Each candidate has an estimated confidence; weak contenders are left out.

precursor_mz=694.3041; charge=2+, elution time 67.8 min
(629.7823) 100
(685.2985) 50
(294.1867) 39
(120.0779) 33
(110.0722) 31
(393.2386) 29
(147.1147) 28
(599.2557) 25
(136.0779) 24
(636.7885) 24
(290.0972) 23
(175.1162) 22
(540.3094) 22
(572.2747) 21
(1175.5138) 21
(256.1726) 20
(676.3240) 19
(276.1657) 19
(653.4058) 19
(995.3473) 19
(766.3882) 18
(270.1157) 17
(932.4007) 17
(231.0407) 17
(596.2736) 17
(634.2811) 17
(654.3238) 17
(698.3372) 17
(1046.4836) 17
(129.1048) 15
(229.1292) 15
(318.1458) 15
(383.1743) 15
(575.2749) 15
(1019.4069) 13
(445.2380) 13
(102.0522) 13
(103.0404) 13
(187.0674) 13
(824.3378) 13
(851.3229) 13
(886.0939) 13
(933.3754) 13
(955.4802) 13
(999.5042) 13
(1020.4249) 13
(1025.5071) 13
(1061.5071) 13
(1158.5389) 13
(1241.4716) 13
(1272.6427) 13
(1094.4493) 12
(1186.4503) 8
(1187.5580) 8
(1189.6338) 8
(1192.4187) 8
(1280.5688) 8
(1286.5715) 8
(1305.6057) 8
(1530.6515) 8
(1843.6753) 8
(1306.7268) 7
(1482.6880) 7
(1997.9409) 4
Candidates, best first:
1) DPNC(gsh)IFVFK [0.85]
2) other [0.15]
Chemical formula: C61H90N14O19S2; Precursor mass error: -0.8 ppm; Bond coverage: 7 of 8; Residues the ladder does not order: N3-C4
Annotated peaks: y1+ at 147.1147 | y2+ at 294.1867 | y4+ at 540.3094 | y5+ at 653.4058 | y7+ at 1175.5138 | y8++ at 636.7885 | b6+ at 995.3473 | b7+ at 1094.4493 | prec-H2O++ at 685.2985 | immonium F at 120.0779

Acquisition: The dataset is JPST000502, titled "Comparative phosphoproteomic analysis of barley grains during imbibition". Experimental condition: organism: Hordeum vulgare; strain: Golden Promise; material: embryo; extract: phosphopeptide enrichment (HAMMOC, titania). For digestion, trypsin was used. What were the spectra measured on? TripleTOF 5600.